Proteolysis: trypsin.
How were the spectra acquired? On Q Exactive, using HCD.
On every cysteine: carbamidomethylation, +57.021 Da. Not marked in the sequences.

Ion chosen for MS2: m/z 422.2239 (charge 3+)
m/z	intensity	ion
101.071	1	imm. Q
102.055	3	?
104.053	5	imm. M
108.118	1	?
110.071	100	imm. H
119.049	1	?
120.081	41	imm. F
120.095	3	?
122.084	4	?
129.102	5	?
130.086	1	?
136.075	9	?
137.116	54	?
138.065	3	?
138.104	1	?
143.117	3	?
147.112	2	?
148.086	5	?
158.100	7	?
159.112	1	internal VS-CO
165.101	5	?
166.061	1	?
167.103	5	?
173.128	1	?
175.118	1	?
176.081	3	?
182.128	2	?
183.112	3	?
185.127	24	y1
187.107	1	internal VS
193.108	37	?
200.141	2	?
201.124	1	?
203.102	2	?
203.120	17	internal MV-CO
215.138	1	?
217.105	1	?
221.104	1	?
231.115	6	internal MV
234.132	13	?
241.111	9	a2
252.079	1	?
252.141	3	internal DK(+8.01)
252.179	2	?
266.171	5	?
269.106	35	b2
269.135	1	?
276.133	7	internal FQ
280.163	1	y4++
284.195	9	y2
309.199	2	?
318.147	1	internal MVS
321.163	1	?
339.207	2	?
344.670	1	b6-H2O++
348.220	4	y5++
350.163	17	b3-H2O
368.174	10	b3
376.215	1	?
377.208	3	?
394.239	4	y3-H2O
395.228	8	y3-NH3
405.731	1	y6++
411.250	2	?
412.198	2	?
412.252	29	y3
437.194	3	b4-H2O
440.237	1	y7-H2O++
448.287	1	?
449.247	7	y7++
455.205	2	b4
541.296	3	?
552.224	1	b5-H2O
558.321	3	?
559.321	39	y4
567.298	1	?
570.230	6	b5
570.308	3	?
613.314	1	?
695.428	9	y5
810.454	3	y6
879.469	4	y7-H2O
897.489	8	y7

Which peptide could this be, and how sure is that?
HMVSDK(+8.01)FQVR(+10.01)
How sure: very high, 99%